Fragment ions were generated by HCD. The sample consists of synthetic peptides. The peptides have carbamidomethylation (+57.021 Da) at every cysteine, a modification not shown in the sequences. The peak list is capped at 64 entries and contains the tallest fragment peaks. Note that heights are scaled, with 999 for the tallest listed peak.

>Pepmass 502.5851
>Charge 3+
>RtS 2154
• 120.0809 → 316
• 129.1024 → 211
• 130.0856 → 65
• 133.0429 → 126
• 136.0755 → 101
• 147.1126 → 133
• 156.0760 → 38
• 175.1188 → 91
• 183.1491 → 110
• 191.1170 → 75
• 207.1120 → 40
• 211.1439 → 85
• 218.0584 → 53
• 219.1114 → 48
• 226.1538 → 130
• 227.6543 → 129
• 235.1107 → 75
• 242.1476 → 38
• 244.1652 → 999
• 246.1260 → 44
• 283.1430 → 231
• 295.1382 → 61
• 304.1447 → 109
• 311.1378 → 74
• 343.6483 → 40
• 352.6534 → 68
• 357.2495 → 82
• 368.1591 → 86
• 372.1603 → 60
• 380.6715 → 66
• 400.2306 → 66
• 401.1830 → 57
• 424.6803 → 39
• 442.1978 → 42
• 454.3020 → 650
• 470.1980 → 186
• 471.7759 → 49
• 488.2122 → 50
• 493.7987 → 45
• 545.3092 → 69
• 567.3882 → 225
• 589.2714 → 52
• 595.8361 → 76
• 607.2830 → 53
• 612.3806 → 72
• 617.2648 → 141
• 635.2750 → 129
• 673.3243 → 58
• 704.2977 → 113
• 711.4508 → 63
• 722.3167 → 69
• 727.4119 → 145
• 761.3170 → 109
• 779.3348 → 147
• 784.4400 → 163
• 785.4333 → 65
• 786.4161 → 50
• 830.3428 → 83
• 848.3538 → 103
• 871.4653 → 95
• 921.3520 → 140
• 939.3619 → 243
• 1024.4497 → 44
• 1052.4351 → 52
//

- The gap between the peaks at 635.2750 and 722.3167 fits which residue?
  The gap is 87.0417, which matches serine (S), residue mass 87.0320.

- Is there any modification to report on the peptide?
  No.

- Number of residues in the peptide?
  13 residues.

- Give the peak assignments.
  120.0809: immonium F, 129.1024: y1-H2O, 130.0856: y1-NH3, 133.0429: immonium C(cam), 147.1126: y1, 183.1491: internal LP-CO, 211.1439: internal LP, 218.0584: internal GC, 226.1538: y2-H2O, 227.6543: y4++, 244.1652: y2, 352.6534: b6-H2O++, 357.2495: y3, 401.1830: b3, 454.3020: y4, 470.1980: b4-H2O, 488.2122: b4, 567.3882: y5, 607.2830: a5, 617.2648: b5-H2O, 635.2750: b5, 704.2977: b6-H2O, 722.3167: b6, 727.4119: y6, 761.3170: b7-H2O, 779.3348: b7, 784.4400: y7, 871.4653: y8, 921.3520: b8-H2O, 939.3619: b8, 1024.4497: a9, 1052.4351: b9

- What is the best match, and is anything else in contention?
  EDRSFSGCLPLPK
Confidence: 99%

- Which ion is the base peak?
  m/z 244.1652 represents y2, namely the last 2 residues (PK), charge 1+.

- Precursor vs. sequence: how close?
  Calculated m/z: 502.5854; error: -0.6 ppm.

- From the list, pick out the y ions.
  y1, y2, y3, y4, y5, y6, y7 and y8.

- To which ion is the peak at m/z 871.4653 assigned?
  You are looking at y8 at m/z 871.4653, which corresponds to the last 8 residues (SGCLPLPK), charge 1+.